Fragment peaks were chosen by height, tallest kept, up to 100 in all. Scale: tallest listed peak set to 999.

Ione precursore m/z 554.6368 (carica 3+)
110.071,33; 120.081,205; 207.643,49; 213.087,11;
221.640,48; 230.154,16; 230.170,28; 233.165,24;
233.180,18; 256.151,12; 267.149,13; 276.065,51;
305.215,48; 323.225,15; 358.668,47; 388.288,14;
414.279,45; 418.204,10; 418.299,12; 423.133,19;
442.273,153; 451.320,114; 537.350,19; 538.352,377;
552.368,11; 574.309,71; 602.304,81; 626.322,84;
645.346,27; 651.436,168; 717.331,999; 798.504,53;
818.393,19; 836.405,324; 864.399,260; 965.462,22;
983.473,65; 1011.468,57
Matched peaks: 451.320 is y1+ +K[TMTpro], 538.352 is y2+ +S, 651.436 is y3+ +I, 798.504 is y4+ +F, 442.273 is b1+ +[TMTpro]-H, 221.640 is b1++, 602.304 is b2+ +C[Carbamidomethyl], 717.331 is b3+ +D, 864.399 is b4+ +F, 1011.468 is b5+ +F, 414.279 is a1+, 574.309 is a2+, 836.405 is a4+, 983.473 is a5+, 276.065 is internal-C[Carbamidomethyl]D, 423.133 is internal-C[Carbamidomethyl]DF, 110.071 is immonium H, 120.081 is immonium F, 305.215 is tag ion
Possible sequences: {"[TMTpro]-HC[Carbamidomethyl]DFFISK[TMTpro]": "99%"}
Mods: a TMTpro tag on the N-terminus, carbamidomethylation on C2 and a TMTpro tag on K8
Molecular formula: C64[13C]14H118N14[15N]4O19S
Calculated mass: 1660.8892 Da
Explained intensity: 88%
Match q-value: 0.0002
Protein: dipeptidyl-peptidase IV (Dpp8, A6J5D8)
Protein positions: 574-581
Organism: Rattus norvegicus
Measured neutral mass: 1660.889 Da

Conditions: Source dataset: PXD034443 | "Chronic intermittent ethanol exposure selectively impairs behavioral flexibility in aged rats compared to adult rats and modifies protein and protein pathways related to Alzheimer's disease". organism=Rattus norvegicus. Enzymatic digestion was performed using trypsin. Measurements were performed with Q Exactive HF as the instrument.